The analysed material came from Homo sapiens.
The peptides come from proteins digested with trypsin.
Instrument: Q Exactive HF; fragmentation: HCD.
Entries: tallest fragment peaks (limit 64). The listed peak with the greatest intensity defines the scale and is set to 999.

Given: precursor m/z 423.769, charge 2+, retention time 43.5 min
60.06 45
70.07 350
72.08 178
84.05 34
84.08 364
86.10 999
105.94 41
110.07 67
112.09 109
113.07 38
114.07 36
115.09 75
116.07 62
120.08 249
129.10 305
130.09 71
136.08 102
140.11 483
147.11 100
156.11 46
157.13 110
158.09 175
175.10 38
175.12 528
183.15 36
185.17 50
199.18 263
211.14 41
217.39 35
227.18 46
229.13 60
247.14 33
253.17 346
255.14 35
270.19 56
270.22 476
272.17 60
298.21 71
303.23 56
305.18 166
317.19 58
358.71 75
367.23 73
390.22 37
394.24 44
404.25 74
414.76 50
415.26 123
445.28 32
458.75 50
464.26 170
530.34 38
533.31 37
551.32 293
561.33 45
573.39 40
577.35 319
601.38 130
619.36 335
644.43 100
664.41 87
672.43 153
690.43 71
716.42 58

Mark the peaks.
y1 +R 175.12, y3 +AA 317.19, y4 +F 464.26, y5 +I 577.35, y6 2+ +R 367.23, b2 +LR 270.19, b4 +IF 530.34, b5 +A 601.38, b6 +A 672.43, y1-NH3 158.09, y2-NH3 229.13, y6-NH3 716.42, y6-NH3 2+ 358.71, b2-NH3 253.17, a5 573.39, a6 644.43, parent-H2O 2+ 414.76, parent-NH3 2+ 415.26, Imm-L/I 86.10, Imm-R-NH3 112.09, Imm-F 120.08

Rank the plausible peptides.
1. LRIFAAR	99%

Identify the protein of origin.
DNA dC->dU-editing enzyme APOBEC-3A (APOBEC3A, P31941), residues 122 to 128; it is shared, with other genes numbering 1.

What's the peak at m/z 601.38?
m/z 601.38 = b5; the first 5 residues (LRIFA), charge 1+.

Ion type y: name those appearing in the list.
y1, y3, y4, y5 and y6.